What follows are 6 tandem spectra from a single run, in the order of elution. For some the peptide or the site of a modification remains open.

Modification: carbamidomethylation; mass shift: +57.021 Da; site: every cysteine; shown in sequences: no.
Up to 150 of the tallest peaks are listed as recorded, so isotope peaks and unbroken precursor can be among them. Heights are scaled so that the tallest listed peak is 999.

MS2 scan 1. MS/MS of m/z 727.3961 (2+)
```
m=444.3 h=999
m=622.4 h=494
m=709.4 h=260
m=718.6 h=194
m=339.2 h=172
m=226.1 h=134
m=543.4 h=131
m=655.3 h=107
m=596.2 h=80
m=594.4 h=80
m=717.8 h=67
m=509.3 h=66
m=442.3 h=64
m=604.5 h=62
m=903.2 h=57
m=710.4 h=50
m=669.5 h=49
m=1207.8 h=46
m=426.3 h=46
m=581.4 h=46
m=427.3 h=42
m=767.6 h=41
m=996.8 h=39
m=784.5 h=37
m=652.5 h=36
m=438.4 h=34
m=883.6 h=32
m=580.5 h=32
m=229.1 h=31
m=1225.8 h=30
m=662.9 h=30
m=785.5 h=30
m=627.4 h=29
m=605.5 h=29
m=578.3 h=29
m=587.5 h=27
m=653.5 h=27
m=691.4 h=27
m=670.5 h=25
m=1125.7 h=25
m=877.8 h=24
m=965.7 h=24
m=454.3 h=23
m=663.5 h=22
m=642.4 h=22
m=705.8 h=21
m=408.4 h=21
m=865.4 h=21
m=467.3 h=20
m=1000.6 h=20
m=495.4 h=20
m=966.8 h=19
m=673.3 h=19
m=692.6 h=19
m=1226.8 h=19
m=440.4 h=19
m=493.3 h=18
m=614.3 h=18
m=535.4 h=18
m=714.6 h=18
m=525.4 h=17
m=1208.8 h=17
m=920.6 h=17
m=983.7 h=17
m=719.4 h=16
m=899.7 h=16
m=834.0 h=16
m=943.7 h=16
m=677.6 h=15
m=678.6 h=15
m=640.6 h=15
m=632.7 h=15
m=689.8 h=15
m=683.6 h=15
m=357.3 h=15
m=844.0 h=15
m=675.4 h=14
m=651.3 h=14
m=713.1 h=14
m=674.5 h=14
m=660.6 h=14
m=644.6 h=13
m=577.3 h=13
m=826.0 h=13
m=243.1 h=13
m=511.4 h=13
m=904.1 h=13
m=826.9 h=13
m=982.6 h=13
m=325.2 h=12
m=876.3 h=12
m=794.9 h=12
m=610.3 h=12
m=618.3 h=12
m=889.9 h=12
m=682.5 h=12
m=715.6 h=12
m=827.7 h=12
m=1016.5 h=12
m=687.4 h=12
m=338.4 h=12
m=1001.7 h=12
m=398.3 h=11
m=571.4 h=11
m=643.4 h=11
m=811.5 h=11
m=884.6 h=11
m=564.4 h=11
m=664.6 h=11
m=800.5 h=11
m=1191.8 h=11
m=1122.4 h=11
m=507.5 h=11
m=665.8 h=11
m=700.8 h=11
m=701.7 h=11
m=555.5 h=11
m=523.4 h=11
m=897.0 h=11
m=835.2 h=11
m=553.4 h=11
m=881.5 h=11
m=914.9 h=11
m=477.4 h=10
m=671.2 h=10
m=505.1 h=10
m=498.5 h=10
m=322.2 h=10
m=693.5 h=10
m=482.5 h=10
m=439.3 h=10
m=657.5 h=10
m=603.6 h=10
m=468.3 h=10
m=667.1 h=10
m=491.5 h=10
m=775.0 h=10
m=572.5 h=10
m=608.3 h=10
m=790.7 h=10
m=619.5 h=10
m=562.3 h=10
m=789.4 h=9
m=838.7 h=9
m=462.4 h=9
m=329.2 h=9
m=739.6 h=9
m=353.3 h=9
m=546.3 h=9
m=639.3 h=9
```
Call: EAKELVDNTPKPL
Match probability: 99%
Modifications: none; Explained intensity: 16%; Protein: Large ribosomal subunit protein bL12 (rplL, P02394); Specificity: one end was not made by the enzyme; Order not fixed by the main ion series: E1-K3, N8-T9, P10-K11, P12-L13
Peak annotations:
- y2, 229.1
- y4, 454.3
- y6, 669.5
- y7, 784.5
- y8, 883.6
- y9, 996.8
- y10, 1125.7
- b11, 1225.8
- y3-H2O, 339.2
- b11-H2O, 1207.8
- a5, 543.4
- precursor-H2O^2+, 718.6
- y8 13C, 884.6
- b11-H2O 13C, 1208.8
- b11 13C, 1226.8

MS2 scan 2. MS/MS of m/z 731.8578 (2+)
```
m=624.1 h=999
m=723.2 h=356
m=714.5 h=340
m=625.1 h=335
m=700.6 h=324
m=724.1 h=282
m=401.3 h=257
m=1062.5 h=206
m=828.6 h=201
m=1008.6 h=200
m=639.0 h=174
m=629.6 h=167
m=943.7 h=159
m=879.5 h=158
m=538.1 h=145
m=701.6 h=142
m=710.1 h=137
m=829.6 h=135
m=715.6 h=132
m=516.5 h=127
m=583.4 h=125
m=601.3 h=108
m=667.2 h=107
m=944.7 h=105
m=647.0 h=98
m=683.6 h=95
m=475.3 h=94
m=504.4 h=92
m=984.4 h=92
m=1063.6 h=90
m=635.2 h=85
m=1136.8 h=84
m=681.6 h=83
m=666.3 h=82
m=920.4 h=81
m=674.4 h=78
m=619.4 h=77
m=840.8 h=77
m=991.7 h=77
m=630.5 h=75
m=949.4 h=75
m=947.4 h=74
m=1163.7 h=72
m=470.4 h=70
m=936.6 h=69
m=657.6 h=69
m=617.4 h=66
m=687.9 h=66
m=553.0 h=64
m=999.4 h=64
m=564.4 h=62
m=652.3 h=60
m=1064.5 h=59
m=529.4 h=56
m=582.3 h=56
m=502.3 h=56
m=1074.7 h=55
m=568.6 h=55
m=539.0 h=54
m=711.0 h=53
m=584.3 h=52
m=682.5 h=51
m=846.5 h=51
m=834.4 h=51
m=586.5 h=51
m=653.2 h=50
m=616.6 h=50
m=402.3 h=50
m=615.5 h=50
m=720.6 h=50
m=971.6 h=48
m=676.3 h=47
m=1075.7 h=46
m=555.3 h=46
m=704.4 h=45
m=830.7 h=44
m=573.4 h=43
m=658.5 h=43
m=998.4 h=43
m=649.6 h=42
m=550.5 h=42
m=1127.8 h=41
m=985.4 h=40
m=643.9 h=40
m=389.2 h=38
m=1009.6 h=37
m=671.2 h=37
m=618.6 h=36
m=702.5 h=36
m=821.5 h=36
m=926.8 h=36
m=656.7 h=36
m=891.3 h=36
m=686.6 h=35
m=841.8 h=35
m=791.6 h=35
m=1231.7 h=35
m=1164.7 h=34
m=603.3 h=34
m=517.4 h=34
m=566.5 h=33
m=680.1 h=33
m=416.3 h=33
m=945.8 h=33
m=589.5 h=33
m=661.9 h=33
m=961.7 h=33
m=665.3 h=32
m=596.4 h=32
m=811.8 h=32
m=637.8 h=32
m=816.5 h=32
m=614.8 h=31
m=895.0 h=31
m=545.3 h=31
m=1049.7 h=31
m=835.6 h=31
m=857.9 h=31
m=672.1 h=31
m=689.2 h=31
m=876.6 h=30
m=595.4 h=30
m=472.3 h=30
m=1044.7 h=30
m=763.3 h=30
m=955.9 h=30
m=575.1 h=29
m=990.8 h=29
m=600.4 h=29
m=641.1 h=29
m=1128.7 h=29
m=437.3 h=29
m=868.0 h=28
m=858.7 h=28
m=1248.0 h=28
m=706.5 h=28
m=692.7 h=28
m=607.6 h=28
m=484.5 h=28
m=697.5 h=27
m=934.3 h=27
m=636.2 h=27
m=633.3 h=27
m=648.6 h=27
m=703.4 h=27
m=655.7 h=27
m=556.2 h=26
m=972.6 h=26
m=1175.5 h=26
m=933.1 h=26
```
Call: TDGDMDKAIDLLR
Match probability: 99%
Modifications: none; Explained intensity: 37%; Protein: Elongation factor Ts (tsf, P80700); Specificity: one end was not made by the enzyme; Order not fixed by the main ion series: G3-D4, L11-R13
Peak annotations:
- y3, 401.3
- y4, 516.5
- y5, 629.6
- y6, 700.6
- y7, 828.6
- y8, 943.7
- y9, 1074.7
- y9^2+, 538.1
- y11^2+, 624.1
- y12^2+, 681.6
- b4, 389.2
- b6, 635.2
- b8, 834.4
- b9, 947.4
- b10, 1062.5
- b5-H2O, 502.3
- precursor-H2O^2+, 723.2
- y3 13C, 402.3
- y4 13C, 517.4
- y5 13C, 630.5
- b6 13C, 636.2
- y6 13C, 701.6
- y7 13C, 829.6
- b8 13C, 835.6
- y8 13C, 944.7
- b10 13C, 1063.6
- y9 13C, 1075.7

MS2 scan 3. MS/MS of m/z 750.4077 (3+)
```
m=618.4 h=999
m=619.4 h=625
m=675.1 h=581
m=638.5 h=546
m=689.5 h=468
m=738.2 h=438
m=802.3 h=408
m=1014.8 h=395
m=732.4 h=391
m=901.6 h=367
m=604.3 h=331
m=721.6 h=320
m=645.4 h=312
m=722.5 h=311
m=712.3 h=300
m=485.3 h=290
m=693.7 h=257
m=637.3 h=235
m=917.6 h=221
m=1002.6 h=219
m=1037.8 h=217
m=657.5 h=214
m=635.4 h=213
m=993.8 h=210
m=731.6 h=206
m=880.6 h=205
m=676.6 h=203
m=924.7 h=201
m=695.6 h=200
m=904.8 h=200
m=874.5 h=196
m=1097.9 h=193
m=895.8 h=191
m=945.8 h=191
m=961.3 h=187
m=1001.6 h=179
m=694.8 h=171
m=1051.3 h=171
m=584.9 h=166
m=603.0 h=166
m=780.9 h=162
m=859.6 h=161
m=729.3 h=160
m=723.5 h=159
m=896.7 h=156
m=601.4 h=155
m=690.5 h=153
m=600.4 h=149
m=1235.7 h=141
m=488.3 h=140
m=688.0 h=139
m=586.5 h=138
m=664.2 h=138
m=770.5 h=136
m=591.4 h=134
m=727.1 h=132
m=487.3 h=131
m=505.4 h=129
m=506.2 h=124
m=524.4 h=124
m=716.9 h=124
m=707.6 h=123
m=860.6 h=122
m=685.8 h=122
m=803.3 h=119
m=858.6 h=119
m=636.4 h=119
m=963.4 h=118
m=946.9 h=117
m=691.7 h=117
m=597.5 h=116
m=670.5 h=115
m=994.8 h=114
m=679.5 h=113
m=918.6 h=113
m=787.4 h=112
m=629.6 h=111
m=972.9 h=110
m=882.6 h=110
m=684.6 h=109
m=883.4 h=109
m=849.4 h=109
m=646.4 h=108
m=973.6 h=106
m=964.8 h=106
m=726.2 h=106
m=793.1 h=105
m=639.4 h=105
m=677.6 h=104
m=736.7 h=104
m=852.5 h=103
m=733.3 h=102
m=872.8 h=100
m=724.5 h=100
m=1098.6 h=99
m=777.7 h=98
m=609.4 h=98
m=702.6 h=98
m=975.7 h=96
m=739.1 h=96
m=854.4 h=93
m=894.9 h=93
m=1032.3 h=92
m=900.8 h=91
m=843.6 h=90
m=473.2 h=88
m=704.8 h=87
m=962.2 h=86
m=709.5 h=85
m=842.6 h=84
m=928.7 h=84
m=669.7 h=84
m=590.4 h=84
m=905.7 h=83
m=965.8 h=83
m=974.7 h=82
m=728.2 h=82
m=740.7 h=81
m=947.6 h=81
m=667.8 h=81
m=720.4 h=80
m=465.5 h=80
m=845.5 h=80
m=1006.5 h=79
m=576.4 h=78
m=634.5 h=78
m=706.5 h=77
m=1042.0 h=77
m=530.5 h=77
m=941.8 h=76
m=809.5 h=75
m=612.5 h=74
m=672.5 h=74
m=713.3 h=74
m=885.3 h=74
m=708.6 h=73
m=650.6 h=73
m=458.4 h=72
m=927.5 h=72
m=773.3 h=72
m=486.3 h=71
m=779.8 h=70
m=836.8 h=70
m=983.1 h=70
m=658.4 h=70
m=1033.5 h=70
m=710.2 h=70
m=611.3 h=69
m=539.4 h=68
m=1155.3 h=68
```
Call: LLEEGFIVLPYTSDDVVLAR
Match probability: 90%
Modifications: none; Explained intensity: 21%; Protein: Thiazole synthase (thiG, O31618); Specificity: one end was not made by the enzyme; Order not fixed by the main ion series: L1-E3, G5-F6, P10-Y11, D15-V16, V17-L18, A19-R20
Peak annotations:
- y4, 458.4
- y6, 672.5
- y7, 787.4
- y8, 874.5
- y9, 975.7
- y11, 1235.7
- y11^2+, 618.4
- y12^2+, 675.1
- y17^2+, 947.6
- b4, 485.3
- b6, 689.5
- b7, 802.3
- b8, 901.6
- b9, 1014.8
- b18^2+, 1002.6
- y5-H2O, 539.4
- b4 13C, 486.3
- b6 13C, 690.5
- b7 13C, 803.3

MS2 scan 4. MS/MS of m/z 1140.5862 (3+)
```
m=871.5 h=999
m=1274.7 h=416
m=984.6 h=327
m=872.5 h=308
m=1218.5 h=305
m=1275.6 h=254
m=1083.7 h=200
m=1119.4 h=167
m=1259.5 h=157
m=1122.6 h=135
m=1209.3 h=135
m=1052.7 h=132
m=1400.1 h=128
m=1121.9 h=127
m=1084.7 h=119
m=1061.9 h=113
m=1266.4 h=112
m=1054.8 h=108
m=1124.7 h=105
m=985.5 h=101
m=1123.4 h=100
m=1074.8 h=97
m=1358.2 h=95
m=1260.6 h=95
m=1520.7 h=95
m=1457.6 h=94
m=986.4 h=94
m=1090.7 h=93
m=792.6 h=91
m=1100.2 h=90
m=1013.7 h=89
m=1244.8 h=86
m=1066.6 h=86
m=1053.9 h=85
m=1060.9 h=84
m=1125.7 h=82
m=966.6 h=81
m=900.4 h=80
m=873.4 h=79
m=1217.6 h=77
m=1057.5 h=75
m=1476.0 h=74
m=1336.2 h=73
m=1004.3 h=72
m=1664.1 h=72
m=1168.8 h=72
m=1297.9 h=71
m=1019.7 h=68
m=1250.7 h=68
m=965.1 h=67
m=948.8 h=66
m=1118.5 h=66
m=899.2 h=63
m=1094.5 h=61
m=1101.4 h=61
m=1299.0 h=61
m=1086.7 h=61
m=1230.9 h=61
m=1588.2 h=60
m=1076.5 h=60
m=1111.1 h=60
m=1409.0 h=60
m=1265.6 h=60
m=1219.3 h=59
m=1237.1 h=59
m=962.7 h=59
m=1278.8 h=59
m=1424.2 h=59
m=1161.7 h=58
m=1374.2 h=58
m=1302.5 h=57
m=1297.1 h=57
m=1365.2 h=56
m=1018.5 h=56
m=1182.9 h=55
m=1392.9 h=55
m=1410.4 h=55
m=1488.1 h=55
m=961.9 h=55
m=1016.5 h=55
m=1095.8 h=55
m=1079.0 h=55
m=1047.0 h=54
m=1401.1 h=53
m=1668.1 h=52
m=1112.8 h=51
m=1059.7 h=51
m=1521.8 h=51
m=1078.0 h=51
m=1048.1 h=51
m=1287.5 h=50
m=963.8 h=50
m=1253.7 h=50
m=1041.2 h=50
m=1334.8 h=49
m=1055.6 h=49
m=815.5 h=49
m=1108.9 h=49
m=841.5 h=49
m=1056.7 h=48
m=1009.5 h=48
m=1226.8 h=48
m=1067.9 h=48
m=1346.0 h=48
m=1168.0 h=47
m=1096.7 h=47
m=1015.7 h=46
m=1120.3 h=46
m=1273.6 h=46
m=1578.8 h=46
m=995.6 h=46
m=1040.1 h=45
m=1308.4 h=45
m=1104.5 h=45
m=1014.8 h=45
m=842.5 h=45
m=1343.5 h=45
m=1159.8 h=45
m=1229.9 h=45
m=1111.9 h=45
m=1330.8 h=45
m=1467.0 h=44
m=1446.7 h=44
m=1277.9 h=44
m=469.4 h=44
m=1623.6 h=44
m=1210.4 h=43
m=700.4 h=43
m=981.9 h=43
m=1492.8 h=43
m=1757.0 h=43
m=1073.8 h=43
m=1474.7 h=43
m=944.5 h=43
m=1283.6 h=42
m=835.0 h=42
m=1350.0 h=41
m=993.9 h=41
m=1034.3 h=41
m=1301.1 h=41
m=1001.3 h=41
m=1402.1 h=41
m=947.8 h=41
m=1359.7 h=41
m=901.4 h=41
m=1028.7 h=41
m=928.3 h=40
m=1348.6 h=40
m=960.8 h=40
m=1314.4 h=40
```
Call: KLNIPIIGIVDTN(+0.98)CDPDEIDVVIPANDDAIR selected as M+1
Match probability: 90%
Modifications: deamidation on N13; Explained intensity: 34%; Protein: Small ribosomal subunit protein uS2 (rpsB, P21464); Order not fixed by the main ion series: K1-I4, P5-I7, G8-I9, V10-D11, N13-D15, P16-I19, P24-R31
Peak annotations:
- y8, 871.5
- y9, 984.6
- y10, 1083.7
- y11, 1182.9
- y12, 1297.9
- y20^2+, 1121.9
- b4, 469.4
- b7, 792.6
- b9, 962.7
- b12, 1277.9
- b15, 1668.1
- b20^2+, 1119.4
- b22^2+, 1218.5
- b23^2+, 1274.7
- y9-H2O, 966.6
- y10-NH3, 1066.6
- b19-H2O^2+, 1052.7
- b22-H2O^2+, 1209.3
- b10 or b19^2+, 1061.9
- y8 13C, 872.5
- y9 13C, 985.5
- y10 13C, 1084.7
- y12 13C, 1299.0

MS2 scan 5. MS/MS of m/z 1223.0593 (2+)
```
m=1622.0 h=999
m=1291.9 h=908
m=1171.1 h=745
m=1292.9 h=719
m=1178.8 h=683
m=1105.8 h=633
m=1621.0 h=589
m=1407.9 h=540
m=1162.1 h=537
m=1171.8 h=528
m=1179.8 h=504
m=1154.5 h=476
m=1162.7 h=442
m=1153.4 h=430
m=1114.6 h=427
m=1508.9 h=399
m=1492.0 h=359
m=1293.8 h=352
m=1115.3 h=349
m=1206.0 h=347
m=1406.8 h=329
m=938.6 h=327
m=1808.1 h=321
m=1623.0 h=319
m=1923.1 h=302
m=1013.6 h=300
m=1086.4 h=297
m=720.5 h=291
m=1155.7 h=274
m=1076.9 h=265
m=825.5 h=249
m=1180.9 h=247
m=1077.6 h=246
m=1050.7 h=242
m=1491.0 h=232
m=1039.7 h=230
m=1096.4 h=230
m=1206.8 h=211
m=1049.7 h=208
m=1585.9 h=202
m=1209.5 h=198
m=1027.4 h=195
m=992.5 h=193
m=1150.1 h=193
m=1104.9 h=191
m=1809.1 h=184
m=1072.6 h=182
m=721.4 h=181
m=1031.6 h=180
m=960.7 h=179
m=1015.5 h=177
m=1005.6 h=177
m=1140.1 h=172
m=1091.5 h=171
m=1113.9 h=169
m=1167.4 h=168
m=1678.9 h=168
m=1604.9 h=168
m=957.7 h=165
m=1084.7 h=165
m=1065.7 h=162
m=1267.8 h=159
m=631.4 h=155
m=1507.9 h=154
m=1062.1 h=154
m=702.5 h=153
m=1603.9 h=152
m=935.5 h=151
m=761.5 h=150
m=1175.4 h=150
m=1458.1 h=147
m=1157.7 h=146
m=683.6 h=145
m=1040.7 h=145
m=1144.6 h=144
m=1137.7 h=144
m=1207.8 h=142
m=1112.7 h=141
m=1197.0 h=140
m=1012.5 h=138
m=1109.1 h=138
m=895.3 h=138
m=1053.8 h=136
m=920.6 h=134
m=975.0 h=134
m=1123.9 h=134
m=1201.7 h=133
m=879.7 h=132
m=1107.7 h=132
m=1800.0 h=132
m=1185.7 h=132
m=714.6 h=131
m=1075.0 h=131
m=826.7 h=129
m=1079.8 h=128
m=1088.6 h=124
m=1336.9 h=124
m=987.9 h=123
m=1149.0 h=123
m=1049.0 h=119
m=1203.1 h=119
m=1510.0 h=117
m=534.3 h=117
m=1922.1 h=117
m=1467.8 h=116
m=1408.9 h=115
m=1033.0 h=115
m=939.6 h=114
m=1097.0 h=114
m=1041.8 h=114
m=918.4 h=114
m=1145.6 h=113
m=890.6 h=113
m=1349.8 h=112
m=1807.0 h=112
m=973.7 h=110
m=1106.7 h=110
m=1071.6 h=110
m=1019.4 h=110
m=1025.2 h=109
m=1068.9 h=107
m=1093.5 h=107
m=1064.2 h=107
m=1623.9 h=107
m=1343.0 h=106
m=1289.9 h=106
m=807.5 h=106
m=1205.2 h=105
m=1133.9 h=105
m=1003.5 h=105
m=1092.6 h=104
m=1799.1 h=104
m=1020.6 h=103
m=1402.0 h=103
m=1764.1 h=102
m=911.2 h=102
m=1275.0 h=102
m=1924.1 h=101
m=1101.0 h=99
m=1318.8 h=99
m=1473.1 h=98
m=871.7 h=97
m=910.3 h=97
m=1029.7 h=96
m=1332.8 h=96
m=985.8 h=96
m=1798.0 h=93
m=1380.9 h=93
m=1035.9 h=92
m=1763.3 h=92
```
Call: TVSNMDGMDKVIDTLGEDFTGLS
Match probability: 60%
Alternatives: other - 40%
Peak annotations:
- y8, 825.5
- y9, 938.6
- y10, 1039.7
- y11, 1154.5
- y12, 1267.8
- y17, 1798.0
- b11, 1178.8
- b12, 1291.9
- b13, 1406.8
- b14, 1507.9
- b15, 1621.0
- b17, 1807.0
- b18, 1922.1
- b6-NH3, 631.4
- b15-NH3, 1603.9
- b10 or y20^2+, 1079.8
- y8 13C, 826.7
- y9 13C, 939.6
- y10 13C, 1040.7
- b11 13C, 1179.8
- b12 13C, 1292.9
- b15-NH3 13C, 1604.9
- y17 13C, 1799.1

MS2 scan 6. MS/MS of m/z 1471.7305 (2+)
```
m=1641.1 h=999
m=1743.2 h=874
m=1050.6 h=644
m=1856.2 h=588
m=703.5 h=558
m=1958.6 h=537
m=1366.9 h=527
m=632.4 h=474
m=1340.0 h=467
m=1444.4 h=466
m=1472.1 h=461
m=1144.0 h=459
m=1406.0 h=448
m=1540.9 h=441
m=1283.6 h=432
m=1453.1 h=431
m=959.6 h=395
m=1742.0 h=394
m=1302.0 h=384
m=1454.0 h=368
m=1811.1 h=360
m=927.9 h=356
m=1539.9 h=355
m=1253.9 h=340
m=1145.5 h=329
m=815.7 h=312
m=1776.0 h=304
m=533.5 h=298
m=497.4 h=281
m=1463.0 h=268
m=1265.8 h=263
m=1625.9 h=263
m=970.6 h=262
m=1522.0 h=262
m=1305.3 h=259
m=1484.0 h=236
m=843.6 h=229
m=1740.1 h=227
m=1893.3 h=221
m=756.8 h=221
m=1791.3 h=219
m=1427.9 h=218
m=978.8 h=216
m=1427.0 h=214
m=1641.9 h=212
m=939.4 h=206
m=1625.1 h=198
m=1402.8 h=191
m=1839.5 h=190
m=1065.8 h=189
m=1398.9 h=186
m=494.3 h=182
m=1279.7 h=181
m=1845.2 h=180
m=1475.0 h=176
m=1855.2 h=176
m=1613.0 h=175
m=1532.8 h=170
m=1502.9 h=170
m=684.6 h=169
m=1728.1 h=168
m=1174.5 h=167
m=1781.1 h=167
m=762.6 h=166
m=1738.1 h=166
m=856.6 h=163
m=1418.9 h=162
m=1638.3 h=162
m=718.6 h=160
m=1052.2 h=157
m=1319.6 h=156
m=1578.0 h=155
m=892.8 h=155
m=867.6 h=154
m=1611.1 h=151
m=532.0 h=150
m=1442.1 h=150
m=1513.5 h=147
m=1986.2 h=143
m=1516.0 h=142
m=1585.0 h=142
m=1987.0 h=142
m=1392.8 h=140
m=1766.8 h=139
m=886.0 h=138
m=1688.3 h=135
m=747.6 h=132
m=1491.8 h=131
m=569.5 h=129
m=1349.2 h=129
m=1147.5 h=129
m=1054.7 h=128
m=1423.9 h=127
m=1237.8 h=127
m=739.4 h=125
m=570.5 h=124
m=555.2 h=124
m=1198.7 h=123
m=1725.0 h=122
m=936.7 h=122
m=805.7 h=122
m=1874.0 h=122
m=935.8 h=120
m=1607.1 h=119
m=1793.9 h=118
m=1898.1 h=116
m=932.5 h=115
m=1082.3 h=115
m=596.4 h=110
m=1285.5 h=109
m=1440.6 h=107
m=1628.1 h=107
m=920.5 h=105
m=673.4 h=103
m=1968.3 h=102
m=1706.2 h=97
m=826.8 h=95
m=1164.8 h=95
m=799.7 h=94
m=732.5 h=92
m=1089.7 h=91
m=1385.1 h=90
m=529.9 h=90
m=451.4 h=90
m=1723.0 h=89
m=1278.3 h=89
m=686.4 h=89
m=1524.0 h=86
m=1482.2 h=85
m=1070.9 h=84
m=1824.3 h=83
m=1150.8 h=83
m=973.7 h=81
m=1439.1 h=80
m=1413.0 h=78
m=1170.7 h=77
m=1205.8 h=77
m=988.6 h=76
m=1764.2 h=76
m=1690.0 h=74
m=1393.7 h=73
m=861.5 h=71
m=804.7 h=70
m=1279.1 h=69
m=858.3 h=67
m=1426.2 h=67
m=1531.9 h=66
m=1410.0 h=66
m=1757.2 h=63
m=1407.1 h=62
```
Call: LVEVQQTSAMLTTFNEVDMTAVMNLR selected as M+1
Match probability: 85%
Alternatives: other - 15%
Modifications: none; Explained intensity: 19%; Protein: Dihydrolipoyllysine-residue succinyltransferase component of 2-oxoglutarate dehydrogenase complex (odhB, P16263); Order not fixed by the main ion series: L1-Q5, Q6-A9, N15-V17, M23-R26
Peak annotations:
- y4, 533.5
- y5, 632.4
- y6, 703.5
- y7, 804.7
- y8, 935.8
- y9, 1050.6
- y12, 1392.8
- y13, 1539.9
- y14, 1641.1
- y15, 1742.0
- y16, 1855.2
- y17, 1986.2
- b5, 569.5
- b12, 1302.0
- b13, 1402.8
- b8-H2O, 867.6
- b14-H2O, 1531.9
- y12 13C, 1393.7
- y14 13C, 1641.9

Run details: Material from Bacillus subtilis subsp. subtilis str. 168 was analysed. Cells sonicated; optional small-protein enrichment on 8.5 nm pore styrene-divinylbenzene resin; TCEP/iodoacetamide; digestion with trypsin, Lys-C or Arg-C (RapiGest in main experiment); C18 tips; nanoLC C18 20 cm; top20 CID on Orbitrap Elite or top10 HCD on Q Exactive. Digested with trypsin. Fragmentation method: CID. MS2 resolution: low (0.5 m/z tolerance).